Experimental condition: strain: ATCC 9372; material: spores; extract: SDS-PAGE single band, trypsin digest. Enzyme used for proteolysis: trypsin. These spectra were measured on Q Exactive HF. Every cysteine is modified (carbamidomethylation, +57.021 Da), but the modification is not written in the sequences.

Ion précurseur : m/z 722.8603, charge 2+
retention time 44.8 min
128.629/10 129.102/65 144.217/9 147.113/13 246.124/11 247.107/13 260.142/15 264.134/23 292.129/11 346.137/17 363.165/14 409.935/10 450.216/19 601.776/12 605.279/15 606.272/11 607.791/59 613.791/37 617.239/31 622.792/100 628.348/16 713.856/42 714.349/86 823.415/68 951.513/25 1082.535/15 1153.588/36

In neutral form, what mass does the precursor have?
The value is 1443.706 Da, the product of (m/z − 1.00728) and 2.

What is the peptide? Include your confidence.
QYAMKPYISSEK (secure)

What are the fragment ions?
147.113 y1 +K, 450.216 y4 +SSE, 823.415 y7 +PYI, 951.513 y8 +K, 1153.588 y10 +AM, 292.129 b2 +QY, 363.165 b3 +A, 1082.535 b9, 129.102 y1-H2O, 346.137 b3-NH3, 605.279 b5-NH3, 264.134 a2, 713.856 parent-H2O++, 714.349 parent-NH3++, 260.142 internal-MK